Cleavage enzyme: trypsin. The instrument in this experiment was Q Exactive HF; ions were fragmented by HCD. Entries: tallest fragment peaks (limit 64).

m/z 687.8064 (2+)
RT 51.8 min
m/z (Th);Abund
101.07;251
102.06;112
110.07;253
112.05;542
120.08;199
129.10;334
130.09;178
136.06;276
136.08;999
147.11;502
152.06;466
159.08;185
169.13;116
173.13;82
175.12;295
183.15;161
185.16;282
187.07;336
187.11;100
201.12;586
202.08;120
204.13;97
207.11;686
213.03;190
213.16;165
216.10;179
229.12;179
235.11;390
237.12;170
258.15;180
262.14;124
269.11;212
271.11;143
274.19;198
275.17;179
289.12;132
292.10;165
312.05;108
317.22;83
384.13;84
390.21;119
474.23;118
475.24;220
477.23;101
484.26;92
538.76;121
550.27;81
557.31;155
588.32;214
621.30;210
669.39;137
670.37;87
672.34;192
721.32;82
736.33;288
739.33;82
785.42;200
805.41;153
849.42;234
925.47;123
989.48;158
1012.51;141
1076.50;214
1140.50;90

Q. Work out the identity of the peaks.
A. 175.12 is y1 +R; 274.19 is y2 +V; 550.27 is y4 +M[+15.9949]E; 621.30 is y5 +A; 736.33 is y6 +D; 849.42 is y7 +L; 1140.50 is y10 +SGM[+15.9949]; 235.11 is b2 +YA; 557.31 is y5-CH4SO; 672.34 is y6-CH4SO; 785.42 is y7-CH4SO; 989.48 is y9-CH4SO; 1076.50 is y10-CH4SO; 207.11 is a2; 216.10 is ASG internal; 292.10 is SGM[+15.9949] internal; 102.06 is imm. E; 136.08 is imm. Y

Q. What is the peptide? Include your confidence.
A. YASGM[+15.9949]LDAM[+15.9949]EVR
Probability correct: 0.99
Other contenders: none found